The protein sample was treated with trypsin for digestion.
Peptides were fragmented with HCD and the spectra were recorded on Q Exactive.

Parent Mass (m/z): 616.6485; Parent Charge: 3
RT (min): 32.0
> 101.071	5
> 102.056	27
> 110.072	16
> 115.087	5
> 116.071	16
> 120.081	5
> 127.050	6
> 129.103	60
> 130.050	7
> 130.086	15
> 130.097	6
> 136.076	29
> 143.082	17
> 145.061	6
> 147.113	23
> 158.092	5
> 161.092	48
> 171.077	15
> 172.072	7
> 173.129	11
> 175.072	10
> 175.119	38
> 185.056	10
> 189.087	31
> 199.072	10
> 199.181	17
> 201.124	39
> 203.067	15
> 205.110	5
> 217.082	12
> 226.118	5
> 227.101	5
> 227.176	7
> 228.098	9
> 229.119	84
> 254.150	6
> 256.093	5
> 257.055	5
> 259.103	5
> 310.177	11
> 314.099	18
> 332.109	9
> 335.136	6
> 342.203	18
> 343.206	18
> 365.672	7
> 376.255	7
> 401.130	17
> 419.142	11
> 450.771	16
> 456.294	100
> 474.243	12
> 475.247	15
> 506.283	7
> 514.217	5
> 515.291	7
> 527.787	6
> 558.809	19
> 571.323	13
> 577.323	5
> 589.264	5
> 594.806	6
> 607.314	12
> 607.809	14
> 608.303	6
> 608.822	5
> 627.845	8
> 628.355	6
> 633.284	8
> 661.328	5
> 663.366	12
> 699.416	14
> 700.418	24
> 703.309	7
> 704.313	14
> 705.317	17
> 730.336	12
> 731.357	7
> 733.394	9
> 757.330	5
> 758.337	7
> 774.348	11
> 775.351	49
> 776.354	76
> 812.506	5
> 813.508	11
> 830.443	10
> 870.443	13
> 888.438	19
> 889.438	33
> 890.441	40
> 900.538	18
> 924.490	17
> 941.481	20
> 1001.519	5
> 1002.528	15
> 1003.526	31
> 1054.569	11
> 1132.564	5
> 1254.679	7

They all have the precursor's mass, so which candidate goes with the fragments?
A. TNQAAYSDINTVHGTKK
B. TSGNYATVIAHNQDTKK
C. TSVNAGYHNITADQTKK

B

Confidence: high
Peak identities:
- 147.113: y1
- 376.255: y3
- 310.177: y5(2+)
- 733.394: y6
- 870.443: y7
- 941.481: y8
- 1054.569: y9
- 527.787: y9(2+)
- 577.323: y10(2+)
- 1254.679: y11
- 627.845: y11(2+)
- 663.366: y12(2+)
- 189.087: b2
- 129.103: y1-H2O
- 130.086: y1-NH3
- 171.077: b2-H2O
- 228.098: b3-H2O
- 776.354: b8-H2O
- 889.438: b9-H2O
- 161.092: a2
- 259.103: internal SGN
- 335.136: internal GNY
- 101.071: imm(Q)
- 110.072: imm(H)
- 136.076: imm(Y)